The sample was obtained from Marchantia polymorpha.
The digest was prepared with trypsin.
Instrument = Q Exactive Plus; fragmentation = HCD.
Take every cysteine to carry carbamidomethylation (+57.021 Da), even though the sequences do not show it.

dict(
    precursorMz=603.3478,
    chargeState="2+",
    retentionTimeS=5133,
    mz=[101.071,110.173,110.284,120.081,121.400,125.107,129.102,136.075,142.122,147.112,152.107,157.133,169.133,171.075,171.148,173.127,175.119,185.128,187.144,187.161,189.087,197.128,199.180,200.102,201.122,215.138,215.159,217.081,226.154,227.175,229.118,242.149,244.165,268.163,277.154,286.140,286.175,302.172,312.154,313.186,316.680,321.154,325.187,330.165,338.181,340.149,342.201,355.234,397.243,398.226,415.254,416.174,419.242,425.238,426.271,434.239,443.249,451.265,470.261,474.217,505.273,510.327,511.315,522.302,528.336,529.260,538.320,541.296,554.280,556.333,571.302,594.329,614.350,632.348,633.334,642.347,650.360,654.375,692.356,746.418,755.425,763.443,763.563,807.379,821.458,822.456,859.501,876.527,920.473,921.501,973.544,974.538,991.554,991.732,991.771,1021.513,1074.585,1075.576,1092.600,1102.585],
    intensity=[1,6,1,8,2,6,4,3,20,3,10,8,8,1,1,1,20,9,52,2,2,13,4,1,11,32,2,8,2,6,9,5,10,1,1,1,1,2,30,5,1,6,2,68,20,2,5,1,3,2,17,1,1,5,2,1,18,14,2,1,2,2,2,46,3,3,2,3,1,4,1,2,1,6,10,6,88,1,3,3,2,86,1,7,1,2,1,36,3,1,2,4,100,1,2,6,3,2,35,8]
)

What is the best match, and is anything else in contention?
LTDLLQAIYR (0.99)

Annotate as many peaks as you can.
{"imm Q": 101.07, "imm Y": 136.08, "AI-CO internal": 157.13, "y1": 175.12, "AI internal": 185.13, "a2": 187.14, "TD-CO internal": 189.09, "b2-H2O": 197.13, "LL-CO internal": 199.18, "QA internal": 200.10, "DL-CO internal": 201.12, "b2": 215.14, "TD internal": 217.08, "LL internal": 227.18, "DL internal": 229.12, "LQ internal": 242.15, "IY internal": 277.15, "a3": 302.17, "b3-H2O": 312.15, "LQA internal": 313.19, "y2-NH3": 321.15, "b3": 330.17, "y2": 338.18, "DLL internal": 342.20, "LLQ internal": 355.23, "a4": 415.25, "b4-H2O": 425.24, "LLQA internal": 426.27, "y3-NH3": 434.24, "b4": 443.25, "y3": 451.27, "DLLQ internal": 470.26, "y4-NH3": 505.27, "y4": 522.30, "a5": 528.34, "b5-H2O": 538.32, "b5": 556.33, "y5-NH3": 633.33, "y5": 650.36, "y6-NH3": 746.42, "b7": 755.43, "y6": 763.44, "y7-NH3": 859.50, "y7": 876.53, "y8-H2O": 973.54, "y8": 991.55, "y9-H2O": 1074.59, "y9-NH3": 1075.58, "y9": 1092.60}

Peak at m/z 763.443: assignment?
The peak at m/z 763.443 comes from y6, that is, the last 6 residues (LQAIYR), charge 1+.